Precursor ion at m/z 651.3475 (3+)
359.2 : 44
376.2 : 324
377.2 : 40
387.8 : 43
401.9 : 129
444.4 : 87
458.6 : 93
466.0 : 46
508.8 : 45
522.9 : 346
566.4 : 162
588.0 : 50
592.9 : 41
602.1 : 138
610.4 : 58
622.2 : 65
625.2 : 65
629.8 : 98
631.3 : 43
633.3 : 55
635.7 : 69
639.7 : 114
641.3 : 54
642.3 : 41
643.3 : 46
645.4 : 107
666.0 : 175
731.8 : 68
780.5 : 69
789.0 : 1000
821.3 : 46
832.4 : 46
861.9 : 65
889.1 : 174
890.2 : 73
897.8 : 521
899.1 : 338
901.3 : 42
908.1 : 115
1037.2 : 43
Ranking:
#1 [+229.1629]-SK[+229.1629]QLESAQMDSNR, probability 0.99
Modifications: a TMT 6/10/11-plex tag on the N-terminus and a TMT 6/10/11-plex tag on K2; Backbone bonds with an ion: 10 of 12; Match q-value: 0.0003; Protein match: Kinesin heavy chain isoform 5C (KIF5C, O60282); Residues: 605-617; Taxon: Homo sapiens; Measured neutral mass: 1951.021 Da; Order not shown by the fragments: S1-K2, M9-D10
Explained peaks: y3 at 376.2, y5 at 622.2, y7 at 821.3, y8 at 908.1, y9 at 1037.2, y11^2 at 639.7, b3^2 at 401.9, b4^2 at 458.6, b5^2 at 522.9, b6^2 at 566.4, b7^2 at 602.1, b8^2 at 666.0, b10^2 at 789.0, b11^2 at 832.4, b12^2 at 889.1, y3-NH3 at 359.2, parent-H2O^3 at 645.4, y3 iso1 at 377.2

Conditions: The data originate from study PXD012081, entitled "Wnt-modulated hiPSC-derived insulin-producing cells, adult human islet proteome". The sample comes from Homo sapiens. Sample details: run type: fraction series; material: hiPSC-derived pancreatic endocrine cells and adult pancreatic islets (mixed in TMT pool); extract: basic pH reversed-phase peptide fraction. Digest: trypsin. Which instrument and fragmentation? Orbitrap Fusion and CID. Expect fragment mass errors of up to 0.5 m/z.